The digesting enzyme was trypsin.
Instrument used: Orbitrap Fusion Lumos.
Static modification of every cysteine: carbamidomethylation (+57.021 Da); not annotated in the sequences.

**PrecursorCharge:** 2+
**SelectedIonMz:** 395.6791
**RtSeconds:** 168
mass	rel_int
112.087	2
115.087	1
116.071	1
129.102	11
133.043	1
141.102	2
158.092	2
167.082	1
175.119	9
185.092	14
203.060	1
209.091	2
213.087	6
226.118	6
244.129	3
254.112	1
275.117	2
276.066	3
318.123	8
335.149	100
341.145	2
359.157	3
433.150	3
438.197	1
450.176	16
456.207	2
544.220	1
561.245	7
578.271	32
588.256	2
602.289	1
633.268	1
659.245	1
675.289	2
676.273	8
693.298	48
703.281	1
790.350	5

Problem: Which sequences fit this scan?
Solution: AASEPCR, good, 85% or none of these, speculative, 15%

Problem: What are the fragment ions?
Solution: 112.087 is Imm-R-NH3; 115.087 is a2; 133.043 is Imm-C(cam); 158.092 is y1-NH3; 175.119 is y1; 318.123 is y2-NH3; 335.149 is y2; 341.145 is b4-H2O; 359.157 is b4; 438.197 is b5-H2O; 456.207 is b5; 544.220 is y4-NH3; 561.245 is y4; 790.350 is precursor